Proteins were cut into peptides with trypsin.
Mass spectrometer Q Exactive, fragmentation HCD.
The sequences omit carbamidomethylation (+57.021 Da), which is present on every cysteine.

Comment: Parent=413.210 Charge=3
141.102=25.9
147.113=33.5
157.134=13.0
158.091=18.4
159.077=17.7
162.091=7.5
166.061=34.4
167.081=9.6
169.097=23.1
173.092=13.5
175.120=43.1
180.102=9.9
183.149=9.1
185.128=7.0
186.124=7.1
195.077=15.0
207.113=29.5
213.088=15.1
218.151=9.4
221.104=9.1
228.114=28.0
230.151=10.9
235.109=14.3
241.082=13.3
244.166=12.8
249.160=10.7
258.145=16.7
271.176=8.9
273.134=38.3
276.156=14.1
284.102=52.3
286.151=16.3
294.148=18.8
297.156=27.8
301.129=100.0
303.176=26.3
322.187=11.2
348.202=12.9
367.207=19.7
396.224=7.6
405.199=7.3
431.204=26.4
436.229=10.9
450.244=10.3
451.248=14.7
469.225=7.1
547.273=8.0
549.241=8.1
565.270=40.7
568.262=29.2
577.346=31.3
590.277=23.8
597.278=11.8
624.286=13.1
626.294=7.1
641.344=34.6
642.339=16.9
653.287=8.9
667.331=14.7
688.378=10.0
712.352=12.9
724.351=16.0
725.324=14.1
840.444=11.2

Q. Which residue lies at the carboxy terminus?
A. K = lysine.

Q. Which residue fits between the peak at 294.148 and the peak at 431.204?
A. The residue mass of histidine (H) is 137.059, which matches the gap of 137.056.

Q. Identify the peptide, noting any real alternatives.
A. YHPAQPLHM[+15.9949]K (high, 99%)

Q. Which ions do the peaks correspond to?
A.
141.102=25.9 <?>
147.113=33.5 <y1>
157.134=13.0 <?>
158.091=18.4 <?>
159.077=17.7 <?>
162.091=7.5 <?>
166.061=34.4 <?>
167.081=9.6 <?>
169.097=23.1 <?>
173.092=13.5 <?>
175.120=43.1 <?>
180.102=9.9 <?>
183.149=9.1 <?>
185.128=7.0 <?>
186.124=7.1 <?>
195.077=15.0 <?>
207.113=29.5 <?>
213.088=15.1 <?>
218.151=9.4 <?>
221.104=9.1 <?>
228.114=28.0 <?>
230.151=10.9 <y2-64>
235.109=14.3 <?>
241.082=13.3 <?>
244.166=12.8 <?>
249.160=10.7 <?>
258.145=16.7 <?>
271.176=8.9 <?>
273.134=38.3 <a2>
276.156=14.1 <?>
284.102=52.3 <?>
286.151=16.3 <?>
294.148=18.8 <y2>
297.156=27.8 <internal PAQ>
301.129=100.0 <b2>
303.176=26.3 <?>
322.187=11.2 <?>
348.202=12.9 <internal PLH>
367.207=19.7 <y3-64>
396.224=7.6 <?>
405.199=7.3 <?>
431.204=26.4 <y3>
436.229=10.9 <?>
450.244=10.3 <?>
451.248=14.7 <?>
469.225=7.1 <?>
547.273=8.0 <?>
549.241=8.1 <?>
565.270=40.7 <?>
568.262=29.2 <?>
577.346=31.3 <y5-64>
590.277=23.8 <?>
597.278=11.8 <b5>
624.286=13.1 <?>
626.294=7.1 <?>
641.344=34.6 <y5>
642.339=16.9 <?>
653.287=8.9 <?>
667.331=14.7 <?>
688.378=10.0 <?>
712.352=12.9 <?>
724.351=16.0 <?>
725.324=14.1 <?>
840.444=11.2 <y7>

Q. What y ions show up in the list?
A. y1, y2, y3, y5 and y7.

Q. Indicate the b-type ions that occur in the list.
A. b2 and b5.

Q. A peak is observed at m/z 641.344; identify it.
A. The peak at m/z 641.344 comes from y5, that is, the last 5 residues (PLHMK), charge 1+.